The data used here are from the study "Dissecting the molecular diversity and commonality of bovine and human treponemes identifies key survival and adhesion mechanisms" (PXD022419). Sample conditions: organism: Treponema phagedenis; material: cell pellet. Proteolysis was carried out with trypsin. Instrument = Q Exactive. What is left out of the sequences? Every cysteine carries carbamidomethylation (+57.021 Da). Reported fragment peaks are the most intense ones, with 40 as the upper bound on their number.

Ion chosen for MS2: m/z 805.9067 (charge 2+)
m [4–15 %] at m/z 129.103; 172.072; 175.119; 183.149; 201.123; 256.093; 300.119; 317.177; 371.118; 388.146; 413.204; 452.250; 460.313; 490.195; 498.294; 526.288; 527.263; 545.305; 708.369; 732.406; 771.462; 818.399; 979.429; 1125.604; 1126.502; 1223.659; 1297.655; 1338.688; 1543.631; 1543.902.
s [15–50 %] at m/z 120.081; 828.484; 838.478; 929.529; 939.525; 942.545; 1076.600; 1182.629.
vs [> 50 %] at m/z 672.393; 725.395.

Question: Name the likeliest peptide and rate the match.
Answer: NGTDFFTGVPDSLLK
Chance of being right: 99%

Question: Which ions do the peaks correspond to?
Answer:
mz,ion
120.081,imm. F
129.103,y1-H2O
172.072,b2
256.093,b3-NH3
300.119,internal PDS
371.118,b4-NH3
388.146,b4
413.204,internal PDSL
460.313,y4
526.288,internal PDSLL
672.393,y6
771.462,y7
828.484,y8
929.529,y9
1076.600,y10
1223.659,y11
1338.688,y12
Probable co-eluting peptide: ISIDGWTLPPENLR (2+), giving y1 175.119, b2 201.123, y6 725.395, y7 838.478, y8 939.525, y9 1125.604, y10 1182.629, y11 1297.655